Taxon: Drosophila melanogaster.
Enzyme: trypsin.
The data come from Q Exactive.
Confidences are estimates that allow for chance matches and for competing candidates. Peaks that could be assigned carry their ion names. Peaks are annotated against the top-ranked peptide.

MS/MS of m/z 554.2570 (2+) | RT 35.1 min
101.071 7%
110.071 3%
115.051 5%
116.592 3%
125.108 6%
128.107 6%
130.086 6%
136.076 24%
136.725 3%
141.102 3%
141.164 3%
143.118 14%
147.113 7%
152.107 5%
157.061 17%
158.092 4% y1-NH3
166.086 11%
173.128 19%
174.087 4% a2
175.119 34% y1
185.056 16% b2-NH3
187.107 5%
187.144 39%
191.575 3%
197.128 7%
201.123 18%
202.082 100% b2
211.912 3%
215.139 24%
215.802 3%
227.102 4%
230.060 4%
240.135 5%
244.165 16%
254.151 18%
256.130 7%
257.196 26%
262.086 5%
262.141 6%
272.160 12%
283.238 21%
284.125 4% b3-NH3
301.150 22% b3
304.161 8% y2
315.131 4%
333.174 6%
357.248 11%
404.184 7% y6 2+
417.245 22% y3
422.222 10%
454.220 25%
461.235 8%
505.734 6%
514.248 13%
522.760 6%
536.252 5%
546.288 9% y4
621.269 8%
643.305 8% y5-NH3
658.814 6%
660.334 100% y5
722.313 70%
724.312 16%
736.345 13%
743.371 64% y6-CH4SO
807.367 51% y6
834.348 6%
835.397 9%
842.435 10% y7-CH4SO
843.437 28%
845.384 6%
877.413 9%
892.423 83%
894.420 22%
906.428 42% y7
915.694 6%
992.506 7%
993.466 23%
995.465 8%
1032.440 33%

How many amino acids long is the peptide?
It has 9 residues.

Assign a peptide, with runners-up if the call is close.
SNVM(ox)NELER [99%]